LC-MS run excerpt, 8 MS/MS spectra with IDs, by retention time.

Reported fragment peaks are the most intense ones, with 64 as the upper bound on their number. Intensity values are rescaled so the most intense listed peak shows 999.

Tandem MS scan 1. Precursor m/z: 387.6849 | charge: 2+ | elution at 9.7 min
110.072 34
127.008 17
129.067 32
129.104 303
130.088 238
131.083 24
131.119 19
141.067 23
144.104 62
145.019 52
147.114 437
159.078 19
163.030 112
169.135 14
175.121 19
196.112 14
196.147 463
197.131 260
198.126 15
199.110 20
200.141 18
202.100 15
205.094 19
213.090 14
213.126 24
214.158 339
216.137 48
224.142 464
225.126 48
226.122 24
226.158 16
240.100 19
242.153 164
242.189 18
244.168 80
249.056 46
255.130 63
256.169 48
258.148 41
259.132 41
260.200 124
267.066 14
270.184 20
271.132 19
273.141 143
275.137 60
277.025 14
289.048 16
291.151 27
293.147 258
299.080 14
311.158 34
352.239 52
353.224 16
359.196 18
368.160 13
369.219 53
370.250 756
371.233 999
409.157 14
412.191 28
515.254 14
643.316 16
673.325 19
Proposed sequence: TGDQEPK (fairly confident, 85%) or something unlisted (doubtful, 15%)
Source protein: Eukaryotic translation initiation factor 3 subunit D-1 (eIF3d1, Q9VCK0) | Protein's organism: Drosophila melanogaster
Peak identities:
147.114 → y1
129.104 → y1-H2O
130.088 → y1-NH3
244.168 → y2
131.083 → a2
141.067 → b2-H2O
159.078 → b2
673.325 → y6

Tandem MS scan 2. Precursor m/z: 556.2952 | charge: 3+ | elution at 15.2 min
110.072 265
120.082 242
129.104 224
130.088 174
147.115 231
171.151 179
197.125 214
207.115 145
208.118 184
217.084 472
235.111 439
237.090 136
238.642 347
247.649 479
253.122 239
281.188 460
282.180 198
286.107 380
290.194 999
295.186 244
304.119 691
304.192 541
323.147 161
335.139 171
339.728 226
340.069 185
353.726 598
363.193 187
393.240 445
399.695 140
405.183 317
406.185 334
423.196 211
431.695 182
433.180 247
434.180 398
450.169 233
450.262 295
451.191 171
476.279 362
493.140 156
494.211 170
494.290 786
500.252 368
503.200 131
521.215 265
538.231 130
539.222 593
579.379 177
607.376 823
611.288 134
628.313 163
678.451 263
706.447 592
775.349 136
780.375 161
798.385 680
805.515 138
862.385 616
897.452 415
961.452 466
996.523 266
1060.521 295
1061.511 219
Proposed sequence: RVHTIVVSM[Oxidation]QHSEK (confident, 99%)
Peak identities:
607.376 → b5
494.290 → b4
798.385 → y7-CH4SO
862.385 → y7
353.726 → b6²⁺
706.447 → b6
304.192 → b5²⁺
247.649 → b4²⁺
217.084 → SE internal
961.452 → y8
393.240 → b3
897.452 → y8-CH4SO
500.252 → y4
476.279 → b4-H2O
238.642 → b4-H2O²⁺
1060.521 → y9
996.523 → y9-CH4SO
110.072 → H immonium
678.451 → a6
295.186 → b5-H2O²⁺
120.082 → b2-NH3²⁺
147.115 → y1
129.104 → y1-H2O
197.125 → b3²⁺
363.193 → y3
431.695 → y7²⁺
579.379 → a5
130.088 → y1-NH3
628.313 → y5
399.695 → y7-CH4SO²⁺
805.515 → b7
775.349 → y6
611.288 → y5-NH3

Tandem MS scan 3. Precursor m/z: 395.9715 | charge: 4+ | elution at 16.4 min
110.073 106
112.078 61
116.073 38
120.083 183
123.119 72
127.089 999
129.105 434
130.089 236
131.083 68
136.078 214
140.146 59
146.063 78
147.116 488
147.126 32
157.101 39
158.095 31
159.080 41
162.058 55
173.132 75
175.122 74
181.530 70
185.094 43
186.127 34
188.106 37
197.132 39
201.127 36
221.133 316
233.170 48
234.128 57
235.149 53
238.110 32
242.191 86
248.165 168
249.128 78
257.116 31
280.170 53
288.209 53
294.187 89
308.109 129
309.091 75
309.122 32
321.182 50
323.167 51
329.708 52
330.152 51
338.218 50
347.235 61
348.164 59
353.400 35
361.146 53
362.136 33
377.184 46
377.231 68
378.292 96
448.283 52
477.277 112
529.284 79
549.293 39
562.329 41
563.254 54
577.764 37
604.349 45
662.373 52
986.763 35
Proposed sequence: KKPSYVSAGTNTVTK (fairly confident, 90%)
Source protein: Large ribosomal subunit protein eL8 (RpL7A, P46223) | Protein's organism: Drosophila melanogaster
Peak identities:
147.116 → y1
129.105 → b2²⁺
130.089 → y1-NH3
136.078 → Y immonium
248.165 → y2
347.235 → y3
348.164 → PSY internal
235.149 → b6³⁺
448.283 → y4
330.152 → PSY-H2O internal
604.349 → b5
562.329 → y5
116.073 → y2-NH3²⁺

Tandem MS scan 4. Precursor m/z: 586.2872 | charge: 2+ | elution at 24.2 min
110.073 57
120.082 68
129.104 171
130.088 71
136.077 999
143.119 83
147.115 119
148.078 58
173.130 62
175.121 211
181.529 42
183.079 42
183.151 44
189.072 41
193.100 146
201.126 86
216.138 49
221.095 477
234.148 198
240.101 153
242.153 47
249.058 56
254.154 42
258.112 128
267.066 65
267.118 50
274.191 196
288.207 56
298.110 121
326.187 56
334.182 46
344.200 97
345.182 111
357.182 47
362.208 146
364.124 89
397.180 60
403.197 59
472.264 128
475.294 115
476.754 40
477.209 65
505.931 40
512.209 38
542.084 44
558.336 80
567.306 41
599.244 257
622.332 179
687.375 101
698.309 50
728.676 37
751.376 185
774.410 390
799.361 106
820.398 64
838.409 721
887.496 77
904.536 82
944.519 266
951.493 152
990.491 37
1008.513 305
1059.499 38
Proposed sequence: YGLSEM[Oxidation]IQSK (confident, 99%)
Source protein: Aspartate--tRNA ligase, cytoplasmic (AspRS, Q9XYM1) | Protein's organism: Drosophila melanogaster
Peak identities:
136.077 → Y immonium
838.409 → y7
221.095 → b2
774.410 → y7-CH4SO
1008.513 → y9
944.519 → y9-CH4SO
234.148 → y2
751.376 → y6
622.332 → y5
129.104 → y1-H2O
951.493 → y8
362.208 → y3
193.100 → a2
147.115 → y1
475.294 → y4
345.182 → y3-NH3
687.375 → y6-CH4SO
344.200 → y3-H2O
364.124 → SEM[Oxidation] internal
201.126 → LS internal
558.336 → y5-CH4SO
887.496 → y8-CH4SO
130.088 → y1-NH3
477.209 → LSEM[Oxidation] internal
820.398 → y7-H2O
173.130 → LS-CO internal
216.138 → y2-H2O
242.153 → IQ internal
334.182 → b3

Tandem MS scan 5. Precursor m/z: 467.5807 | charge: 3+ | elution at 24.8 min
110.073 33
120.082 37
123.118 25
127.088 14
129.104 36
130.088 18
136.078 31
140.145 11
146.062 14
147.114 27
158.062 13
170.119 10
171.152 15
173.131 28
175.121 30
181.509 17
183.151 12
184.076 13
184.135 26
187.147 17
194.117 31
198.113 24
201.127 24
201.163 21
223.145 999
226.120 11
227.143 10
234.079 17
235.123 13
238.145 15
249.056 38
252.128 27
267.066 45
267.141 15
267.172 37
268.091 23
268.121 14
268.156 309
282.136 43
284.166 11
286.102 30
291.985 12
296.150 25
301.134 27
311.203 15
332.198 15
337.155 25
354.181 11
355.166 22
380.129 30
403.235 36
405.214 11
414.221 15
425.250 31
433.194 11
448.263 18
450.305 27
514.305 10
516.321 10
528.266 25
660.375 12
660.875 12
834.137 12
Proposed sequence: YHINVGGGSIAANK (fairly confident, 90%)
Peak identities:
129.104 → y1-H2O
403.235 → y4
110.073 → H immonium
136.078 → Y immonium
301.134 → b2
147.114 → y1
528.266 → b4
130.088 → y1-NH3
414.221 → b3
332.198 → y3
660.375 → y7
516.321 → y5

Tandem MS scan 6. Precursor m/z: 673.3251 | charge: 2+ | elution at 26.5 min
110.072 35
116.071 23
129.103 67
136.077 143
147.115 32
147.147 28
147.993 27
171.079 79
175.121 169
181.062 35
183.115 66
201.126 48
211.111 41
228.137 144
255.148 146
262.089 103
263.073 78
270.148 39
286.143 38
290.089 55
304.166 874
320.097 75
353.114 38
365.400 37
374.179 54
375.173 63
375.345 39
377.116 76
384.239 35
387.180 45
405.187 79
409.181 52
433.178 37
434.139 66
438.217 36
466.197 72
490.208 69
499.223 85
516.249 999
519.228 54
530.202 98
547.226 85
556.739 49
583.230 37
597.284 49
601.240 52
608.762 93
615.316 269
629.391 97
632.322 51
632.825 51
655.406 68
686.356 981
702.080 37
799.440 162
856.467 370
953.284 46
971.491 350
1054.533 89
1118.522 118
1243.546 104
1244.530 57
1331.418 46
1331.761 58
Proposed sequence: INM[Oxidation]DGIAVPDER (confident, 99%)
Source protein: 205 kDa microtubule-associated protein (Map205, P23226) | Protein's organism: Drosophila melanogaster
Peak identities:
516.249 → y4
686.356 → y6
304.166 → y2
856.467 → y8
971.491 → y9
615.316 → y5
175.121 → y1
799.440 → y7
228.137 → b2
1118.522 → y10
262.089 → NM[Oxidation] internal
530.202 → b5-NH3
1054.533 → y10-CH4SO
499.223 → y4-NH3
547.226 → b5
263.073 → M[Oxidation]D internal
377.116 → NM[Oxidation]D internal
320.097 → M[Oxidation]DG internal
490.208 → b4
434.139 → NM[Oxidation]DG internal
375.173 → b3
519.228 → a5
211.111 → b2-NH3
286.143 → DGI internal
433.178 → M[Oxidation]DGI internal

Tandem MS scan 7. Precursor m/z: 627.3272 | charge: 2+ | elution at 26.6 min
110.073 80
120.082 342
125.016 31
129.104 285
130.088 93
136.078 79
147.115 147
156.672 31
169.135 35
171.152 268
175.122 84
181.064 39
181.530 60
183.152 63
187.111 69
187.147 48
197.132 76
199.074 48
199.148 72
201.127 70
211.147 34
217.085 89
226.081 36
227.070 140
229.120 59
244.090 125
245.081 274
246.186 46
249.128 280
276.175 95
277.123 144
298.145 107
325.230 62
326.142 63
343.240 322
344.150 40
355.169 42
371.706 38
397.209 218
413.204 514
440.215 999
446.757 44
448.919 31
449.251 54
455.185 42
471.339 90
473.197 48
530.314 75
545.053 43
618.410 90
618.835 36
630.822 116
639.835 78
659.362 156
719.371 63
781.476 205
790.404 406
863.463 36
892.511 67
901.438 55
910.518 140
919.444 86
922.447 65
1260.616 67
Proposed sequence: EDVEYFKPVK (confident, 99%)
Source protein: Pre-rRNA-processing protein TSR1 homolog (Tsr1, Q9VP47) | Protein's organism: Drosophila melanogaster
Peak identities:
120.082 → F immonium
343.240 → y3
129.104 → y1-H2O
245.081 → b2
781.476 → y6
147.115 → y1
910.518 → y7
227.070 → b2-H2O
130.088 → y1-NH3
618.410 → y5
471.339 → y4
217.085 → a2
136.078 → Y immonium
892.511 → y7-H2O
326.142 → b3-H2O
325.230 → y3-H2O
473.197 → b4
246.186 → y2
446.757 → y7-H2O²⁺
455.185 → b4-H2O
344.150 → b3

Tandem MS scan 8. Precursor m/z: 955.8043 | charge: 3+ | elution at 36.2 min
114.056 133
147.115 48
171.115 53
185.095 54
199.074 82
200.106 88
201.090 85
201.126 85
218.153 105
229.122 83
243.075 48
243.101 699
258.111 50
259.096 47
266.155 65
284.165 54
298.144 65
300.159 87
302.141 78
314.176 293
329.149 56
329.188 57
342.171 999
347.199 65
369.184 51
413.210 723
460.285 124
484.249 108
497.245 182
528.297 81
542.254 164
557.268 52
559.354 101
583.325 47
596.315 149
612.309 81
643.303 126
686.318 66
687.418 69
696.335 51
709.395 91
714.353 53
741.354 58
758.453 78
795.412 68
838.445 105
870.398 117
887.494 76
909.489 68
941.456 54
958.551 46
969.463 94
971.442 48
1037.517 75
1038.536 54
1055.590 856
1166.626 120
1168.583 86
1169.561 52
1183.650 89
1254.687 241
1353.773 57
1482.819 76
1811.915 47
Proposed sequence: [Acetyl]-AEVAETPSVEAQEEVAQPAEAQVLEAK (confident, 99%)
Source protein: La protein homolog (La, P40796) | Protein's organism: Drosophila melanogaster
Peak identities:
342.171 → b3
1055.590 → y10
413.210 → b4
243.101 → b2
314.176 → a3
1254.687 → y12
497.245 → PAEAQ internal
542.254 → b5
596.315 → PAEAQV internal
114.056 → b1
643.303 → b6
460.285 → y4
1166.626 → y11-NH3
484.249 → PSVEA internal
218.153 → y2
559.354 → y5
1183.650 → y11
200.106 → AQ internal
300.159 → EVA internal
201.090 → AE internal
201.126 → y2-NH3
229.122 → EV internal
612.309 → PSVEAQ internal
528.297 → y10²⁺
302.141 → AET internal
758.453 → y7
887.494 → y8
687.418 → y6
347.199 → y3
266.155 → PSV-H2O internal
298.144 → PAE internal
329.188 → y3-H2O
329.149 → EAQ internal
185.095 → PS internal
284.165 → PSV internal
171.115 → VA internal
369.184 → PAEA internal
258.111 → QE internal
147.115 → y1
583.325 → y11-H2O²⁺
259.096 → EE internal

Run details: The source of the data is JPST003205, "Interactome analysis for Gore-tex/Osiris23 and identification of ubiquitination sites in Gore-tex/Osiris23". The analysed material came from Drosophila melanogaster. S2 cells transfected with HA- or Flag-tagged Gox; RIPA lysis; immunoprecipitation with antibody magnetic beads; digestion; nanoLC C18 with LTQ-Orbitrap Velos Pro (CID, experiment 1) or Orbitrap Eclipse with Aurora column (HCD, experiments 2-3), data-dependent. Sample details: strain: Schneider 2 (S2) cells; material: cultured cells; medium: Sf-900II serum-free medium. Peptides were produced with trypsin as the protease.